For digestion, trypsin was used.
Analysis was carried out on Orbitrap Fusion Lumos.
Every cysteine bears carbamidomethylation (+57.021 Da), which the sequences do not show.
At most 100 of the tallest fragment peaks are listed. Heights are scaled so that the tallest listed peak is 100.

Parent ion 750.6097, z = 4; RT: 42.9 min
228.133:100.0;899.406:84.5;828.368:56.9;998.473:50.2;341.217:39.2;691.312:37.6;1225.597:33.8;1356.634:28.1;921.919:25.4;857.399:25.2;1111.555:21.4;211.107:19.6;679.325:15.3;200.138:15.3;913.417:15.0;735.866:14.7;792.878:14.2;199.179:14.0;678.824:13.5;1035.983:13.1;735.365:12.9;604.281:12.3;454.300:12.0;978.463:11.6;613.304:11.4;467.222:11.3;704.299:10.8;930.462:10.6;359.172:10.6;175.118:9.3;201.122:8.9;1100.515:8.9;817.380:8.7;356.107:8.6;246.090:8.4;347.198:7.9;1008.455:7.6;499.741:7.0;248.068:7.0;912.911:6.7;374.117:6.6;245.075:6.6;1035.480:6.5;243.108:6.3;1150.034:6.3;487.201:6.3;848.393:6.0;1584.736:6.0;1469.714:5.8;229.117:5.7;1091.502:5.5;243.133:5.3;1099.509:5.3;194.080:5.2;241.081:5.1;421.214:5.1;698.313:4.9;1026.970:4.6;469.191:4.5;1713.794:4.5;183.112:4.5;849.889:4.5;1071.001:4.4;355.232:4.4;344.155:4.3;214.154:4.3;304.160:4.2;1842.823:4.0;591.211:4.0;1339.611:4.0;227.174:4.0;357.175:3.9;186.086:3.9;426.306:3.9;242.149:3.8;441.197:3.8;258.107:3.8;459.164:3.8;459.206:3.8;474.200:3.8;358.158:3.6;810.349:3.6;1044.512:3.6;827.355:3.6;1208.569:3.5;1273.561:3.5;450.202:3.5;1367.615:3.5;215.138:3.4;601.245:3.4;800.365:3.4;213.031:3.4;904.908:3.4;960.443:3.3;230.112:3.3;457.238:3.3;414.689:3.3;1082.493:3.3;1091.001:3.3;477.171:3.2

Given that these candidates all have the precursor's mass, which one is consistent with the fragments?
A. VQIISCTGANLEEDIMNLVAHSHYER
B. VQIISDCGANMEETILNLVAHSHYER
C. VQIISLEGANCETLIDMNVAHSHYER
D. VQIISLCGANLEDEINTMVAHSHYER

Which one? A, VQIISCTGANLEEDIMNLVAHSHYER.

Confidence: firm
Assigned peaks:
y1: 175.118
internal IS-H2O: 183.112
internal AN: 186.086
internal II-CO: 199.179
a2: 200.138
internal IS: 201.122
b2-NH3: 211.107
internal QI-CO: 214.154
internal LE-CO: 215.138
internal II: 227.174
b2: 228.133
internal DI: 229.117
internal TGA: 230.112
internal QI: 242.149
internal GAN: 243.108
internal LE: 243.133
internal ED: 245.075
internal MN: 246.090
internal SC: 248.068
y2: 304.160
b3: 341.217
internal TGAN: 344.155
internal QII: 355.232
internal EED-H2O: 356.107
internal NLE: 357.175
internal EDI: 358.158
internal IMN: 359.172
internal EED: 374.117
y6(2+): 414.689
a4: 426.306
y7-H2O(2+): 441.197
y7(2+): 450.202
b4: 454.300
y3: 467.222
internal DIMN: 474.200
internal LEED: 487.201
y8(2+): 499.741
y4: 604.281
y10(2+): 613.304
y11(2+): 678.824
y11(2+) isotope: 679.325
y5: 691.312
y12(2+): 735.365
y12(2+) isotope: 735.866
y13(2+): 792.878
y6: 828.368
y14-H2O(2+): 848.393
y14(2+): 857.399
y7: 899.406
y15-H2O(2+): 912.911
y15(2+): 921.919
b9: 930.462
y16(2+): 978.463
y8: 998.473
y17-NH3(2+): 1026.970
y17(2+): 1035.480
y17(2+) isotope: 1035.983
b10: 1044.512
y18(2+): 1071.001
y19-NH3(2+): 1091.001
y19-NH3(2+) isotope: 1091.502
y19(2+): 1099.509
y9: 1111.555
y20(2+): 1150.034
y10-NH3: 1208.569
y10: 1225.597
y22(2+): 1273.561
y11-NH3: 1339.611
y11: 1356.634
y12: 1469.714
y13: 1584.736
y14: 1713.794
y15: 1842.823